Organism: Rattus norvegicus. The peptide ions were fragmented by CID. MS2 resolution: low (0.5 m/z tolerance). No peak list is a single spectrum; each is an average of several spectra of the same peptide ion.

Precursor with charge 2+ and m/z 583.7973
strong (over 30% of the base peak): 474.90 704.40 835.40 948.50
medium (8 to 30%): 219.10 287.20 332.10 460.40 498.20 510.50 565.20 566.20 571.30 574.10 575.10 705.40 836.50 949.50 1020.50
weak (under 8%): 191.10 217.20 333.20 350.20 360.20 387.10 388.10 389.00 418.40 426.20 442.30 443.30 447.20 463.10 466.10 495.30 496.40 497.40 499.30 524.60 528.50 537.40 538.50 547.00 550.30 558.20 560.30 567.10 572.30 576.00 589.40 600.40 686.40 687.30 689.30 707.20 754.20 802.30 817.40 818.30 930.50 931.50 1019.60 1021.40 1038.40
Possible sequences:
1. FALMDEQGKK (99%)
Mods: none | Molecular formula: C51H83N13O16S | Calculated monoisotopic mass: 1165.5801 Da | Cleavages seen: 7 of 9
Peak labels: 191.10 a2, 219.10 b2, 332.10 y3 or b3, 442.30 y4-H2O, 443.30 y4-NH3, 460.40 y4, 474.90 y8^2+, 510.50 y9^2+, 550.30 a5, 560.30 b5-H2O, 571.30 y5-H2O, 575.10 parent-H2O^2+, 589.40 y5, 686.40 y6-H2O, 687.30 y6-NH3, 689.30 b6-H2O, 704.40 y6, 705.40 y6 isotope, 835.40 y7, 836.50 y7 isotope, 930.50 y8-H2O, 948.50 y8, 949.50 y8 isotope, 1019.60 y9, 1020.50 b9, 1021.40 b9 isotope